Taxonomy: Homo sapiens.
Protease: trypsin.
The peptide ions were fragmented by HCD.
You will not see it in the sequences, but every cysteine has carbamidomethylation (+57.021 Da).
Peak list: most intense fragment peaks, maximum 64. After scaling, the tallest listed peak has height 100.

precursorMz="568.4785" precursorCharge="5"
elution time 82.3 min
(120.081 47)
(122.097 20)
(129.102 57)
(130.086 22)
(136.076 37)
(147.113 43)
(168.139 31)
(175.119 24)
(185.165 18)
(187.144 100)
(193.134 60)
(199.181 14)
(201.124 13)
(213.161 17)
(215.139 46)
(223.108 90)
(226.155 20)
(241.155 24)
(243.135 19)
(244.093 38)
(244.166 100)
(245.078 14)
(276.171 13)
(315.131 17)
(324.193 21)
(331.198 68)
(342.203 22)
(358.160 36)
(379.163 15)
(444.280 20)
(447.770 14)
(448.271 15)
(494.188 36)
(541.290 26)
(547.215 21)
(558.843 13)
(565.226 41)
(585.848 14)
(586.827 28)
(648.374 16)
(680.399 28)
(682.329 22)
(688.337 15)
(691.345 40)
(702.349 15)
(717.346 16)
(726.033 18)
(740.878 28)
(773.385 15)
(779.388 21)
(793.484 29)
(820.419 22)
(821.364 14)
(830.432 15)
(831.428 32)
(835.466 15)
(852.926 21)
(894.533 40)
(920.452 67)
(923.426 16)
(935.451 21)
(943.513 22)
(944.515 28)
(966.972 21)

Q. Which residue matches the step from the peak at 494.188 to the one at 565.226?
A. It works out to 71.038, which fits alanine (A) (residue mass 71.037).

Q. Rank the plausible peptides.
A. SYQDAVLEDIFKKNDHDGDGFISPK
Confidence in the match: almost certain

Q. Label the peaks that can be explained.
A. imm. F (120.081) | y(1)-18 (129.102) | y(1)-17 (130.086) | imm. Y (136.076) | y(1) (147.113) | a(2) (223.108) | y(2)-18 (226.155) | y(2) (244.166) | QDA internal (315.131) | VLE-18 internal (324.193) | y(3) (331.198) | VLE internal (342.203) | LED internal (358.160) | b(3) (379.163) | y(4) (444.280) | b(4) (494.188) | b(5)-18 (547.215) | b(5) (565.226) | y(6) (648.374) | y(14)^2+ (779.388) | y(8) (820.419) | y(15)^2+ (852.926) | y(9) (935.451) | y(17)^2+ (966.972)

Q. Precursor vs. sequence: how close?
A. +1.9 ppm, based on a calculated m/z of 568.4774.